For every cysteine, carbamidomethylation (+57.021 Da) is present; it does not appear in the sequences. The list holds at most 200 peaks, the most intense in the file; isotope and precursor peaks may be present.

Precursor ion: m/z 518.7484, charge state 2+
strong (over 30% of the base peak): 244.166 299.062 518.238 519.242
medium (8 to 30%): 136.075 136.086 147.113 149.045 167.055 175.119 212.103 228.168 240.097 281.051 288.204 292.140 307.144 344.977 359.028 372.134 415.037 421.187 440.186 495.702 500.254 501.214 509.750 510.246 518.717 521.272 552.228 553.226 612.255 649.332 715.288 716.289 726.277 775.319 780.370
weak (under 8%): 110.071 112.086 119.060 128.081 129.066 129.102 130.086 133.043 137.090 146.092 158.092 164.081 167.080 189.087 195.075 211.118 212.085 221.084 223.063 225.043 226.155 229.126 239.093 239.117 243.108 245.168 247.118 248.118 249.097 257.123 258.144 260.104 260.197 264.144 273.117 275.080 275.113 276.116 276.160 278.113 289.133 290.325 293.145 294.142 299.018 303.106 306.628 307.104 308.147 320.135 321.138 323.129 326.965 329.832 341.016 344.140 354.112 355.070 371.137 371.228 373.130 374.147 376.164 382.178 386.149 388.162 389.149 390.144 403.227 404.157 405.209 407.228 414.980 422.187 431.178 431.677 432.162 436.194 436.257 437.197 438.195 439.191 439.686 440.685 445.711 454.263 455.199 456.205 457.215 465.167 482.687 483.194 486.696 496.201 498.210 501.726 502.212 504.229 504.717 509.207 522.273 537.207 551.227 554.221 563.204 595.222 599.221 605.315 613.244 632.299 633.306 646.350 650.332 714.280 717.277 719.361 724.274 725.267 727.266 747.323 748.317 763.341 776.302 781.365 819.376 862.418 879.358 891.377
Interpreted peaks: 147.113: y1 | 244.166: y2 | 407.228: y3 | 521.272: y4 | 649.332: y5 | 780.370: y6 | 257.123: b2 | 388.162: b3 | 129.102: y1-H2O | 130.086: y1-NH3 | 226.155: y2-H2O | 632.299: y5-NH3 | 763.341: y6-NH3 | 382.178: y6-NH3(2+) | 240.097: b2-NH3 | 371.137: b3-NH3 | 498.210: b4-H2O | 612.255: b5-H2O | 613.244: b5-NH3 | 775.319: b6-H2O | 776.302: b6-NH3 | 229.126: a2 | 374.147: internal MQN | 502.212: internal QMQN | 136.075: immonium Y | 245.168: y2 iso1 | 522.273: y4 iso1 | 633.306: y5-NH3 iso1 | 650.332: y5 iso1
Peptide candidates:
  QQMQNYPK, 99%
Mods: none
Molecular formula: C44H69N13O14S
Mass error: +1.4 ppm
Intensity explained: 17%
Bond coverage: 6 of 7
Precursor neutral mass: 1035.482 Da

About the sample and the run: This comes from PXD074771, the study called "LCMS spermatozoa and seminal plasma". This sample is of Equus caballus origin. Sample details: material: seminal plasma. Proteolytic enzyme: trypsin. Fragmentation: HCD; instrument: Q Exactive HF.